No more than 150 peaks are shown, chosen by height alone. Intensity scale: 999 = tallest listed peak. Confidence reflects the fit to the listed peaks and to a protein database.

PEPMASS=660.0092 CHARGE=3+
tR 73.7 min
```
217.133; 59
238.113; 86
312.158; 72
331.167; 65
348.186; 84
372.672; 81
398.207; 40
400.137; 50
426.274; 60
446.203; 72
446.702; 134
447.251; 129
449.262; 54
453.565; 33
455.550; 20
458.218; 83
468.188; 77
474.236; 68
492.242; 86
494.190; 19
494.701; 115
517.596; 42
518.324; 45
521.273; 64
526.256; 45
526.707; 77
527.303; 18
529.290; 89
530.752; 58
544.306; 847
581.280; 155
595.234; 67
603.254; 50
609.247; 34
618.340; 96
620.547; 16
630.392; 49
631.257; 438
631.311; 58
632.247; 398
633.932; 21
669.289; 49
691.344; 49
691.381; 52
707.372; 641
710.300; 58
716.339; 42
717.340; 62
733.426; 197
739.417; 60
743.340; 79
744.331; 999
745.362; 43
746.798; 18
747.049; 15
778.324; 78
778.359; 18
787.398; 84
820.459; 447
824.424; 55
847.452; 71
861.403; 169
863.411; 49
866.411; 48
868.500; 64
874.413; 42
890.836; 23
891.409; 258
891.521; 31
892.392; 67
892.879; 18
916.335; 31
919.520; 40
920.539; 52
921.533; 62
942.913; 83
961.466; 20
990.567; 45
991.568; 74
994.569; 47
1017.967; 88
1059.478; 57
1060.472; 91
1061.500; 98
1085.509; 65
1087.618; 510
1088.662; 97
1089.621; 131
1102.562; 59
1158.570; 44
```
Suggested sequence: HSENYIFPAVLYPVNSK (99%)
Modified residues: none
Elemental formula: C93H136N22O26
Calculated mass: 1976.9996 Da
Mass error: +3.1 ppm
Cleavages seen: 11 of 16
Taxon: Flavobacterium johnsoniae
Measured neutral mass: 1977.006 Da
Fragment annotation:
* 348.186 = y3+
* 447.251 = y4+
* 544.306 = y5+
* 707.372 = y6+
* 820.459 = y7+
* 919.520 = y8+
* 990.567 = y9+
* 1087.618 = y10+
* 468.188 = b4+
* 631.257 = b5+
* 744.331 = b6+
* 372.672 = b6++
* 891.409 = b7+
* 446.203 = b7++
* 1059.478 = b9+
* 1158.570 = b10+
* 331.167 = y3-NH3+
* 603.254 = a5+
* 716.339 = a6+
* 863.411 = a7+
* 398.207 = internal PVNS
* 474.236 = internal YPVN
* 494.190 = internal SENY
* 521.273 = internal YIFP

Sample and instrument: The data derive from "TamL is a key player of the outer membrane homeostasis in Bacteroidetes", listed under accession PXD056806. Biological source: Flavobacterium johnsoniae. Recorded for this sample: medium: CYE medium. The peptides result from digestion with trypsin. Instrument for these spectra: timsTOF Pro.